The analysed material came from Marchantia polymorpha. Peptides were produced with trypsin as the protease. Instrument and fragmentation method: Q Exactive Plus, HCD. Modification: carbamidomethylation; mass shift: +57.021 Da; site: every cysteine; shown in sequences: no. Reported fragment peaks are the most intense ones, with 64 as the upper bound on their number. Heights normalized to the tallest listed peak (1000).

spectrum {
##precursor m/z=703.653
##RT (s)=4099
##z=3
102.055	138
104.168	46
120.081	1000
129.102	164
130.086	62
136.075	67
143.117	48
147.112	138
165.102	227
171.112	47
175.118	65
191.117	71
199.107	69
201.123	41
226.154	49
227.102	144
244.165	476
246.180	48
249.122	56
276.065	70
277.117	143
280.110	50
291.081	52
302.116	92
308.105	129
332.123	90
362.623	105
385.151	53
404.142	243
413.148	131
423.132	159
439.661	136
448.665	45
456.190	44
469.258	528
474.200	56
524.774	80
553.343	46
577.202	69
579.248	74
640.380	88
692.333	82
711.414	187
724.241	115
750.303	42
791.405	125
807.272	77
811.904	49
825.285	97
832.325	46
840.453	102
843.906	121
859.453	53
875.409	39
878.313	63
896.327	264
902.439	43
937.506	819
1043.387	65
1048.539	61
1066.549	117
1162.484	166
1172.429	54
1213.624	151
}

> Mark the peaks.
y(1) 147.112, y(2) 246.180, y(5) 553.343, y(6) 640.380, y(7) 711.414, y(8) 840.453, y(9) 937.506, y(9)++ 469.258, y(10) 1066.549, y(11) 1213.624, y(16)++ 843.906, b(2) 308.105, b(3) 423.132, b(5) 577.202, b(6) 724.241, b(7) 825.285, b(8) 896.327, b(9) 1043.387, b(10) 1172.429, y(1)-H2O 129.102, y(1)-NH3 130.086, y(10)-H2O 1048.539, y(10)-H2O++ 524.774, y(16)-CH4SO++ 811.904, b(7)-H2O 807.272, b(8)-CH4SO 832.325, b(8)-H2O 878.313, a(2) 280.110, EP-CO internal 199.107, EP internal 227.102, FE-CO internal 249.122, CD internal 276.065, FE internal 277.117, PGM(+15.99) internal 302.116, PGM(+15.99)TA internal 474.200, PEASGH internal 579.248, immonium E 102.055, immonium F 120.081

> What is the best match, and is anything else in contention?
FCDPGM(+15.99)TAFEPEASGHLVK
Reliability: 0.99
Also possible: none

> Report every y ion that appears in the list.
y1, y2, y5, y6, y7, y8, y9, y10, y11 and y16.

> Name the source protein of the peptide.
UMP-CMP kinase (AXG93_2265s1060, A0A176WCD6), residues 323 to 341.